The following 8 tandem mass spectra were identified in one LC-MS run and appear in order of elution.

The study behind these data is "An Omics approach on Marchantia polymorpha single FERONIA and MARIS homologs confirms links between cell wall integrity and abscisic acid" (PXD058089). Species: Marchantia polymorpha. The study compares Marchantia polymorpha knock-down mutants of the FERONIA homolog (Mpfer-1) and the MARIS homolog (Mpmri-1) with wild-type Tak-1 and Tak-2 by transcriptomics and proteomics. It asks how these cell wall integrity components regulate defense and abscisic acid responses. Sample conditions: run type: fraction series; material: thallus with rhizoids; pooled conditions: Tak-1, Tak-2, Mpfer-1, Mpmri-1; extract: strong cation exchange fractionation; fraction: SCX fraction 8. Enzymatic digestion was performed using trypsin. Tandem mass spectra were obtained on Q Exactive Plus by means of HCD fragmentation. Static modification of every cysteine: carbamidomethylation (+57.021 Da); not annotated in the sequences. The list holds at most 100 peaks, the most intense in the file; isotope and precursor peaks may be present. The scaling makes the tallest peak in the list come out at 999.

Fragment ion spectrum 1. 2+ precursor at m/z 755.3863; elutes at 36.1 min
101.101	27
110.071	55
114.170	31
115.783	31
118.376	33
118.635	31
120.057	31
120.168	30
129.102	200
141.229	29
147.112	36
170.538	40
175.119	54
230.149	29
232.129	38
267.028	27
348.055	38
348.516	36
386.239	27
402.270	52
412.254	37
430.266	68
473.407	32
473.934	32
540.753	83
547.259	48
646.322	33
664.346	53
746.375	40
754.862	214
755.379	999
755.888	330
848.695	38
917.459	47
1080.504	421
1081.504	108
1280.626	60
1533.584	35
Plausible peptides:
- KTSLPSSYVGSGGGGR	fairly confident, 90%
Modified residues: none; Chemical formula: C63H104N20O23; Calculated mass: 1508.7583 Da
Assigned peaks:
- 175.119: y1
- 547.259: y7
- 646.322: y8
- 1080.504: y12
- 540.753: y12²⁺
- 1280.626: y14
- 230.149: b2
- 430.266: b4
- 412.254: b4-H2O
- 402.270: a4
- 746.375: parent-H2O²⁺
- 1081.504: y12 isotope

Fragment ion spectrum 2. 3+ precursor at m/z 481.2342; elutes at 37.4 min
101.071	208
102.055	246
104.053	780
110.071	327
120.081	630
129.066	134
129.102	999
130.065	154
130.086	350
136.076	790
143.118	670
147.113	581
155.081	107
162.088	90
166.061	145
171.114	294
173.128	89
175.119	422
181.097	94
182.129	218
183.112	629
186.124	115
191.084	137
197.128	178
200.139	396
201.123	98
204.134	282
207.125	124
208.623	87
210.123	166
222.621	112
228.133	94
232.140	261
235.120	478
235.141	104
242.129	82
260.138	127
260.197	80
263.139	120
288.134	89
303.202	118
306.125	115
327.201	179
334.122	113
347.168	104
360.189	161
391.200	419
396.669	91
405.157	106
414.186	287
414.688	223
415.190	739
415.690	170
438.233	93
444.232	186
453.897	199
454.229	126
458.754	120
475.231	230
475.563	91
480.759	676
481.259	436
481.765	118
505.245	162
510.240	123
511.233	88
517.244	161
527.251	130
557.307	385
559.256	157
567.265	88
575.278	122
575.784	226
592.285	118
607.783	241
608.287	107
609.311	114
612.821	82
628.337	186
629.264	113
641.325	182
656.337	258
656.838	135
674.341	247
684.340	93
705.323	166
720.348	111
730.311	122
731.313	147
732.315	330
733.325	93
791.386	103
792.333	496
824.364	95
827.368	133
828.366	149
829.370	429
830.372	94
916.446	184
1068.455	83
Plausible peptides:
- QVPHFQAENPM(+15.99)K	confident, 99%
Modified residues: oxidation on M11; Chemical formula: C63H96N18O19S; Calculated mass: 1440.6820 Da
Assigned peaks:
- 147.113: y1
- 391.200: y3
- 505.245: y4
- 705.323: y6
- 559.256: y9²⁺
- 607.783: y10²⁺
- 228.133: b2
- 609.311: b5
- 129.102: y1-H2O
- 130.086: y1-NH3
- 327.201: y3-CH4SO
- 641.325: y6-CH4SO
- 916.446: y8-CH4SO
- 575.784: y10-CH4SO²⁺
- 210.123: b2-H2O
- 444.232: b4-H2O
- 222.621: b4-H2O²⁺
- 592.285: b5-NH3
- 720.348: b6-NH3
- 360.189: b6-H2O²⁺
- 791.386: b7-NH3
- 517.244: b9-H2O²⁺
- 101.071: a1
- 200.139: a2
- 475.231: parent-H2O³⁺
- 347.168: FQA internal
- 102.055: Imm-E
- 104.053: Imm-M
- 110.071: Imm-H
- 120.081: Imm-F
- 475.563: parent-H2O³⁺ isotope
- 608.287: y10²⁺ isotope

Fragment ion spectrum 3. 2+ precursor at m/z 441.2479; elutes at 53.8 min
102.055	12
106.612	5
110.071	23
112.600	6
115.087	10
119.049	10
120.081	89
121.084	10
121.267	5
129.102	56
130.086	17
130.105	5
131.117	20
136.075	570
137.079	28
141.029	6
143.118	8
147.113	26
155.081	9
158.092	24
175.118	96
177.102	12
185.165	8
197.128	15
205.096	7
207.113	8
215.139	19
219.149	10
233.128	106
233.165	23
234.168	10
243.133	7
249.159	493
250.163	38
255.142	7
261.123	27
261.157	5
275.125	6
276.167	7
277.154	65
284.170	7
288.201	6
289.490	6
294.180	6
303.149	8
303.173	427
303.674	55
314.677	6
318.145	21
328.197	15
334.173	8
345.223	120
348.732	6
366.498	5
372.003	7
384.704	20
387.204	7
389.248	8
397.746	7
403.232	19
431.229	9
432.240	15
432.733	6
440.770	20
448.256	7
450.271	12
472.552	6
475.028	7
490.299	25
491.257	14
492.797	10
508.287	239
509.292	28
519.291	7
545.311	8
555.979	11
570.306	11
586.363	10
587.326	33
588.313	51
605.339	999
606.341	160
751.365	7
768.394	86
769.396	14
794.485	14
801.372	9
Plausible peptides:
- IYPYGLR	confident, 99%
Modified residues: none; Chemical formula: C43H64N10O10; Calculated mass: 880.4807 Da
Assigned peaks:
- 175.118: y1
- 288.201: y2
- 345.223: y3
- 508.287: y4
- 605.339: y5
- 303.173: y5²⁺
- 768.394: y6
- 384.704: y6²⁺
- 277.154: b2
- 158.092: y1-NH3
- 328.197: y3-NH3
- 491.257: y4-NH3
- 588.313: y5-NH3
- 249.159: a2
- 432.240: parent-H2O²⁺
- 432.733: parent-NH3²⁺
- 233.128: YP-CO internal
- 261.123: YP internal
- 318.145: PYG internal
- 334.173: YGL internal
- 431.229: PYGL internal
- 136.075: Imm-Y
- 137.079: Imm-Y isotope
- 250.163: a2 isotope
- 303.674: y5²⁺ isotope
- 509.292: y4 isotope
- 606.341: y5 isotope
- 769.396: y6 isotope

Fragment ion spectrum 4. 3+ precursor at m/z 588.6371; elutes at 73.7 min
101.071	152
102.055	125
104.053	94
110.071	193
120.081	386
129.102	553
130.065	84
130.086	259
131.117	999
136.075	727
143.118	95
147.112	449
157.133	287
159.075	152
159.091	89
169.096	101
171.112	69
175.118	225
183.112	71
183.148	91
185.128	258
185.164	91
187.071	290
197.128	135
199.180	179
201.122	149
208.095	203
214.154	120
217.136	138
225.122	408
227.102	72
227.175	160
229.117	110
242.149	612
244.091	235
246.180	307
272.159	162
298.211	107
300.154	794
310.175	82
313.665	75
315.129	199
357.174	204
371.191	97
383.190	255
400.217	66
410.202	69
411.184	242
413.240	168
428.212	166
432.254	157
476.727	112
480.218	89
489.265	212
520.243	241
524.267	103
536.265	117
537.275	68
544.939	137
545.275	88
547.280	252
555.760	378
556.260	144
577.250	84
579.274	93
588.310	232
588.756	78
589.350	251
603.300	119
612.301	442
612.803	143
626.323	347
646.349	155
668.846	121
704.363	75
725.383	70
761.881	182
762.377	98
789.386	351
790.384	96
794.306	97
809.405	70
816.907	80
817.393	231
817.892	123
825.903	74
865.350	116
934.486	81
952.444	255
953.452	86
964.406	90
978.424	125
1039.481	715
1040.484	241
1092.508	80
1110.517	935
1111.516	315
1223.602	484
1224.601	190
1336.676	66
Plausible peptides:
- LQDAILASYYHNEVK	confident, 99%
Modified residues: none; Chemical formula: C80H122N20O25; Calculated mass: 1762.8890 Da
Assigned peaks:
- 147.112: y1
- 246.180: y2
- 489.265: y4
- 626.323: y5
- 313.665: y5²⁺
- 789.386: y6
- 952.444: y7
- 476.727: y7²⁺
- 1039.481: y8
- 520.243: y8²⁺
- 1110.517: y9
- 555.760: y9²⁺
- 1223.602: y10
- 612.301: y10²⁺
- 1336.676: y11
- 668.846: y11²⁺
- 704.363: y12²⁺
- 761.881: y13²⁺
- 825.903: y14²⁺
- 242.149: b2
- 357.174: b3
- 428.212: b4
- 129.102: y1-H2O
- 130.086: y1-NH3
- 1092.508: y9-H2O
- 603.300: y10-H2O²⁺
- 816.907: y14-H2O²⁺
- 817.393: y14-NH3²⁺
- 225.122: b2-NH3
- 410.202: b4-H2O
- 411.184: b4-NH3
- 524.267: b5-NH3
- 214.154: a2
- 400.217: a4
- 157.133: AI-CO internal
- 159.075: AS internal
- 185.128: AI internal
- 187.071: DA internal
- 199.180: IL-CO internal
- 201.122: EV-CO internal
- 227.175: IL internal
- 229.117: EV internal
- 244.091: QD internal
- 272.159: LAS internal
- 298.211: AIL internal
- 300.154: DAI internal
- 315.129: QDA internal
- 413.240: DAIL internal
- 480.218: HNEV internal
- 101.071: Imm-Q
- 102.055: Imm-E
- 110.071: Imm-H
- 136.075: Imm-Y
- 556.260: y9²⁺ isotope
- 612.803: y10²⁺ isotope
- 762.377: y13²⁺ isotope
- 790.384: y6 isotope
- 817.892: y14-NH3²⁺ isotope
- 953.452: y7 isotope
- 1040.484: y8 isotope
- 1111.516: y9 isotope
- 1224.601: y10 isotope

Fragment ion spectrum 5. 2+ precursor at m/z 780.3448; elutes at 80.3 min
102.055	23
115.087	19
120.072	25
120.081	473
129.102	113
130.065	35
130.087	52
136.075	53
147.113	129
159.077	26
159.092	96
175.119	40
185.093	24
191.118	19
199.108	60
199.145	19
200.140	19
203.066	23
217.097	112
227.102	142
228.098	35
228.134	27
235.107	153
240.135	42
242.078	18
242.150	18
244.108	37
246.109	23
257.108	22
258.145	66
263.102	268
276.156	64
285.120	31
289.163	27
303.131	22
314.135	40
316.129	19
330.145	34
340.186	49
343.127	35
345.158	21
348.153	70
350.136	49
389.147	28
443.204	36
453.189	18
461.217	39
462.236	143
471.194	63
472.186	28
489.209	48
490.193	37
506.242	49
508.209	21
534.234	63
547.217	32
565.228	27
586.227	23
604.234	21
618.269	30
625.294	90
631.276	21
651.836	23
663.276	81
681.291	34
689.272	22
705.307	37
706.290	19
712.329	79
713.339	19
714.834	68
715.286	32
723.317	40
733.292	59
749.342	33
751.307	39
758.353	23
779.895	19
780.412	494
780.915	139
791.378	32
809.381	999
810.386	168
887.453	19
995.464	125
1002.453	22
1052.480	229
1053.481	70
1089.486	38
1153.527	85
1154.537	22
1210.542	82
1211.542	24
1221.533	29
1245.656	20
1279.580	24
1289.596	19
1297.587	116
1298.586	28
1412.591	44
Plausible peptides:
- FDSGTGWPSYWEK	confident, 99%
Modified residues: none; Chemical formula: C74H94N16O22; Calculated mass: 1558.6729 Da
Assigned peaks:
- 147.113: y1
- 276.156: y2
- 462.236: y3
- 625.294: y4
- 712.329: y5
- 809.381: y6
- 995.464: y7
- 1052.480: y8
- 1153.527: y9
- 1210.542: y10
- 1297.587: y11
- 1412.591: y12
- 263.102: b2
- 350.136: b3
- 508.209: b5
- 565.228: b6
- 751.307: b7
- 129.102: y1-H2O
- 130.087: y1-NH3
- 258.145: y2-H2O
- 791.378: y6-H2O
- 1279.580: y11-H2O
- 389.147: b4-H2O
- 490.193: b5-H2O
- 547.217: b6-H2O
- 733.292: b7-H2O
- 235.107: a2
- 159.077: GT internal
- 185.093: PS internal
- 203.066: DS internal
- 228.098: SGT-H2O internal
- 244.108: GW internal
- 246.109: SGT internal
- 303.131: SGTG internal
- 316.129: WE internal
- 330.145: PSY-H2O internal
- 345.158: TGW internal
- 348.153: PSY internal
- 534.234: WPSY internal
- 663.276: PSYWE internal
- 102.055: Imm-E
- 120.081: Imm-F
- 136.075: Imm-Y
- 159.092: Imm-W
- 713.339: y5 isotope
- 810.386: y6 isotope
- 1053.481: y8 isotope
- 1154.537: y9 isotope
- 1211.542: y10 isotope
- 1298.586: y11 isotope

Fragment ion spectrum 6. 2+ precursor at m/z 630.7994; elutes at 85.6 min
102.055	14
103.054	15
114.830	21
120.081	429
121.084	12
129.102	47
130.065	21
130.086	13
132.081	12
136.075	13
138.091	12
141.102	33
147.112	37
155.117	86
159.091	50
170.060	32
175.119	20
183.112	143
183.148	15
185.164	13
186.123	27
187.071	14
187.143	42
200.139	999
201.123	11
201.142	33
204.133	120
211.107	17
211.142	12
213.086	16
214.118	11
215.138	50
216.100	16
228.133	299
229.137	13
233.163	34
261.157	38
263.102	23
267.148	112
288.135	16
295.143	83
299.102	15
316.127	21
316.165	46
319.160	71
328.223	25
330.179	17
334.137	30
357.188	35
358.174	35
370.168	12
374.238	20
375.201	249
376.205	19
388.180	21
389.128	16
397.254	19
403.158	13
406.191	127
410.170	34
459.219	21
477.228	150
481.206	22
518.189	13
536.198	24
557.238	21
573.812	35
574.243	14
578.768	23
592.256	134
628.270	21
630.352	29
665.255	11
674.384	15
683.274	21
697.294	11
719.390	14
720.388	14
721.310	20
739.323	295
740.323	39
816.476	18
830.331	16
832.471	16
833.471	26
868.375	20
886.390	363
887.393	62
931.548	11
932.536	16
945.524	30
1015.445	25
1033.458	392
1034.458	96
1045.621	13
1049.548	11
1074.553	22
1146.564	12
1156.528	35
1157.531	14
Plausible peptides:
- NLFFFDASDGK	confident, 99%
Modified residues: none; Chemical formula: C59H81N13O18; Calculated mass: 1259.5823 Da
Assigned peaks:
- 147.112: y1
- 204.133: y2
- 319.160: y3
- 406.191: y4
- 477.228: y5
- 592.256: y6
- 739.323: y7
- 370.168: y7²⁺
- 886.390: y8
- 1033.458: y9
- 228.133: b2
- 375.201: b3
- 129.102: y1-H2O
- 130.086: y1-NH3
- 186.123: y2-H2O
- 388.180: y4-H2O
- 459.219: y5-H2O
- 574.243: y6-H2O
- 721.310: y7-H2O
- 868.375: y8-H2O
- 1015.445: y9-H2O
- 211.107: b2-NH3
- 357.188: b3-H2O
- 358.174: b3-NH3
- 200.139: a2
- 187.071: DA internal
- 233.163: LF-CO internal
- 261.157: LF internal
- 263.102: FD internal
- 267.148: FF-CO internal
- 295.143: FF internal
- 334.137: FDA internal
- 389.128: DASD internal
- 410.170: FFD internal
- 481.206: FFDA internal
- 557.238: FFFD internal
- 120.081: Imm-F
- 121.084: Imm-F isotope
- 201.142: a2 isotope
- 229.137: b2 isotope
- 376.205: b3 isotope
- 740.323: y7 isotope
- 887.393: y8 isotope
- 1034.458: y9 isotope
Likely interfering peptide: TLLVLSGVTDLK/2 at m/z 629.88, with b2 215.138, b3 328.223, y7 719.390, y8 832.471, y9 931.548

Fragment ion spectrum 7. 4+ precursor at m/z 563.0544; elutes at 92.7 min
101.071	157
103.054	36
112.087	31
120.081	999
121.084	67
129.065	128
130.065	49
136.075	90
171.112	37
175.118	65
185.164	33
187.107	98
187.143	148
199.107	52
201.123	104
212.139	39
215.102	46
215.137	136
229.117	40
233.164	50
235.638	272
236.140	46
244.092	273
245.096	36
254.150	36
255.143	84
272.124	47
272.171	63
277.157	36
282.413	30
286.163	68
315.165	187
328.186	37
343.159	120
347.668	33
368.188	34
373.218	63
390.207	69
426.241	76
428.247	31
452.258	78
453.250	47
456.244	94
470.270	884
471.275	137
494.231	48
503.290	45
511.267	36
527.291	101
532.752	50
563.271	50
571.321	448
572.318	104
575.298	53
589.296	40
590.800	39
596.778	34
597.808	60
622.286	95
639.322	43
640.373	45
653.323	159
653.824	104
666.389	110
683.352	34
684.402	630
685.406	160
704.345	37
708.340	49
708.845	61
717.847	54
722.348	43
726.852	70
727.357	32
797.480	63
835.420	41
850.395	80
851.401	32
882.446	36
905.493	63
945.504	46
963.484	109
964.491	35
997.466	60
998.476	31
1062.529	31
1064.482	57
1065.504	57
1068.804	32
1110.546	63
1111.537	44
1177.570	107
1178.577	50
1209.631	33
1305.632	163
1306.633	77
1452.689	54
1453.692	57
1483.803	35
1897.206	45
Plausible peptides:
- AGDVLDLGGHELQFILTPTPR	confident, 99%
Modified residues: none; Chemical formula: C101H161N27O31; Calculated mass: 2248.1852 Da
Assigned peaks:
- 175.118: y1
- 272.171: y2
- 373.218: y3
- 470.270: y4
- 235.638: y4²⁺
- 571.321: y5
- 286.163: y5²⁺
- 684.402: y6
- 797.480: y7
- 129.065: b2
- 244.092: b3
- 343.159: b4
- 456.244: b5
- 1064.482: b11
- 532.752: b11²⁺
- 1177.570: b12
- 589.296: b12²⁺
- 1305.632: b13
- 653.323: b13²⁺
- 1452.689: b14
- 726.852: b14²⁺
- 255.143: y2-NH3
- 452.258: y4-H2O
- 453.250: y4-NH3
- 277.157: y5-H2O²⁺
- 666.389: y6-H2O
- 945.504: y17-NH3²⁺
- 717.847: b14-H2O²⁺
- 101.071: a2
- 315.165: a4
- 428.247: a5
- 171.112: LG internal
- 187.107: DV-CO internal
- 187.143: LT-CO internal
- 199.107: TP internal
- 201.123: LD-CO internal
- 215.102: DV internal
- 215.137: LT internal
- 229.117: LD internal
- 272.124: GDV internal
- 328.186: DVL internal
- 112.087: Imm-R-NH3
- 120.081: Imm-F
- 121.084: Imm-F isotope
- 236.140: y4²⁺ isotope
- 245.096: b3 isotope
- 471.275: y4 isotope
- 653.824: b13²⁺ isotope
- 685.406: y6 isotope
- 727.357: b14²⁺ isotope
- 1178.577: b12 isotope
- 1306.633: b13 isotope
- 1453.692: b14 isotope

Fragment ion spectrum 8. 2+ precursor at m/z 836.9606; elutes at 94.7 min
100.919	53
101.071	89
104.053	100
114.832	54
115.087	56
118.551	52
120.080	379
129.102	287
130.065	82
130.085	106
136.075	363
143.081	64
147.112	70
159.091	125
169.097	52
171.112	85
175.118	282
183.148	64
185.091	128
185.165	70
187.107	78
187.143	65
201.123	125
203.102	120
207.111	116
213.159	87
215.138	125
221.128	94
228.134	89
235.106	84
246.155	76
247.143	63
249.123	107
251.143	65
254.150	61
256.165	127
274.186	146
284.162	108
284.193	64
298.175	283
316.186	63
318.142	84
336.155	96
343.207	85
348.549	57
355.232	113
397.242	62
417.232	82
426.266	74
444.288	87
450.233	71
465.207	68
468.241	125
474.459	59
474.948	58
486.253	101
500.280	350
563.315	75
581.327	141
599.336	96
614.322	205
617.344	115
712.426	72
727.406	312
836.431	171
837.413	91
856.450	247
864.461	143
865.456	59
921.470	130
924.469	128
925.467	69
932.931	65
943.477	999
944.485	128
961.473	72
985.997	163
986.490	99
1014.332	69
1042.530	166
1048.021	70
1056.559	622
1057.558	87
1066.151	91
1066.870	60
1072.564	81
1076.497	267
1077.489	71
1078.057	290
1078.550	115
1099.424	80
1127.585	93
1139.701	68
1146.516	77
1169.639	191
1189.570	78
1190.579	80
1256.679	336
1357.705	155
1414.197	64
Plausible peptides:
- TTLTSLLSELNPEVR	confident, 99%
Modified residues: none; Chemical formula: C72H125N19O26; Calculated mass: 1671.9043 Da
Assigned peaks:
- 175.118: y1
- 274.186: y2
- 500.280: y4
- 614.322: y5
- 727.406: y6
- 856.450: y7
- 943.477: y8
- 1056.559: y9
- 1169.639: y10
- 1256.679: y11
- 203.102: b2
- 316.186: b3
- 417.232: b4
- 617.344: b6
- 185.091: b2-H2O
- 298.175: b3-H2O
- 486.253: b5-H2O
- 599.336: b6-H2O
- 712.426: b7-H2O
- 944.485: y8 isotope
- 1057.558: y9 isotope